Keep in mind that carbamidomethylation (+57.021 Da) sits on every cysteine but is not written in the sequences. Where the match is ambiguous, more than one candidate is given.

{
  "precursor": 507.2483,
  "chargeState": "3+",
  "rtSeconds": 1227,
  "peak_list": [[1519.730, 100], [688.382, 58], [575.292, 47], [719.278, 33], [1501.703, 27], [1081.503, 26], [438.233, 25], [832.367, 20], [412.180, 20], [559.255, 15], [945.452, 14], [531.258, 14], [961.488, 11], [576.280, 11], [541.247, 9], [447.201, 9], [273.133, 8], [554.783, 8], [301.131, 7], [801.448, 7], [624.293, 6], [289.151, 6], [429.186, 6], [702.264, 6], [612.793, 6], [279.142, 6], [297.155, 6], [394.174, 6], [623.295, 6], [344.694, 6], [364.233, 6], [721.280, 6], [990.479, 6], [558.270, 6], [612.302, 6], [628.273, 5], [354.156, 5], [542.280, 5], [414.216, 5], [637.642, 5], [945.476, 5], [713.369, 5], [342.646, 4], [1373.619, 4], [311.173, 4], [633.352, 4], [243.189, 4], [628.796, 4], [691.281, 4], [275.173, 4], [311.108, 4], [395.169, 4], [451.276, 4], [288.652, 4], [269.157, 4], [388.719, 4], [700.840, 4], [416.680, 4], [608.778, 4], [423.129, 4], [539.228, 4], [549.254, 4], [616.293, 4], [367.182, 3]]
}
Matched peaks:
m/z 275.173: y3
m/z 438.233: y4
m/z 575.292: y5
m/z 688.382: y6
m/z 344.694: y6(2+)
m/z 801.448: y7
m/z 961.488: y8
m/z 554.783: y9(2+)
m/z 612.302: y10(2+)
m/z 297.155: b3
m/z 412.180: b4
m/z 559.255: b5
m/z 719.278: b6
m/z 832.367: b7
m/z 416.680: b7(2+)
m/z 945.452: b8
m/z 623.295: b10(2+)
m/z 1373.619: b12
m/z 558.270: y5-NH3
m/z 279.142: b3-H2O
m/z 394.174: b4-H2O
m/z 541.247: b5-H2O
m/z 702.264: b6-NH3
m/z 269.157: a3
m/z 531.258: a5
m/z 691.281: a6
m/z 1519.730: precursor
m/z 273.133: HY-CO internal
m/z 301.131: HY internal
m/z 364.233: IIH internal
m/z 414.216: IHY internal
m/z 423.129: DFC internal
m/z 429.186: HYAG internal
Matches:
* D(-h2o)KADFCIIHYAGK - good, 85%
Mods: dehydration on D1 | Explained intensity: 71% | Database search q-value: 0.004 | Stretches of unproven order: D1-A3, A11-G12

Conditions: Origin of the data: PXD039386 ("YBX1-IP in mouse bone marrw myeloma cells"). Species sampled: Mus musculus. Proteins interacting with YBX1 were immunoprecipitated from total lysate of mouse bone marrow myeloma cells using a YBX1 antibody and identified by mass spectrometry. The sample: material: bone marrow myeloma cells; treatment: immunoprecipitation with anti-YBX1 antibody; extract: YBX1 immunoprecipitate, in-gel trypsin digest. Enzyme used for proteolysis: trypsin. Fragmentation by CID; spectra measured on Q Exactive HF.